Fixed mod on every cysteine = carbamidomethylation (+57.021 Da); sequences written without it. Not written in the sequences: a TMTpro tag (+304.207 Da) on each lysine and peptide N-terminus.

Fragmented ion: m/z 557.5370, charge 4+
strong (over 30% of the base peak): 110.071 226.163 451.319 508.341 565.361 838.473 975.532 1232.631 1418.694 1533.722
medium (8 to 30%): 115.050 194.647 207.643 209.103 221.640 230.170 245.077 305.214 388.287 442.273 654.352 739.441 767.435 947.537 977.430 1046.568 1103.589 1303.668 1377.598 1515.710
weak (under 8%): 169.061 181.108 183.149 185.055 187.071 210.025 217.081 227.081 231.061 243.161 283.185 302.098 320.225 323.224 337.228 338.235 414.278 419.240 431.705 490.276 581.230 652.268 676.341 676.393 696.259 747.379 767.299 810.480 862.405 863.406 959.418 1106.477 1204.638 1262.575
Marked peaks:
y1 451.319
y1++ 226.163
y2 508.341
y3 565.361
y3++ 283.185
b1 442.273
b1++ 221.640
b3 654.352
b4 767.435
b5 838.473
b6 975.532
b7 1046.568
b8 1103.589
b9 1232.631
b10 1303.668
b11 1418.694
b12 1533.722
y4-H2O 676.393
b12-H2O 1515.710
a1 414.278
a4 739.441
a5 810.480
a6 947.537
a9 1204.638
internal GG 115.050
internal GE-H2O 169.061
internal AH-CO 181.108
internal GE 187.071
internal AH 209.103
internal DE-CO 217.081
internal DD 231.061
internal DE 245.077
internal ADD 302.098
internal PLAH 419.240
internal PLAHA 490.276
immonium H 110.071
tag ion 305.214
Proposed peptide: HDPLAHAGEADDEGGK
Conf.: 0.99
Runners-up: none
Formula: C82[13C]14H149N23[15N]4O33; Matched intensity: 84%; Backbone bonds with an ion: 14 of 15; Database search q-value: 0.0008; Residues whose order the peaks leave open: D2-P3

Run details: Enzymatic digestion was performed using trypsin. The instrument used was Orbitrap Exploris 480. Fragment peaks have been charge-reduced to 1+ wherever their charge could be determined.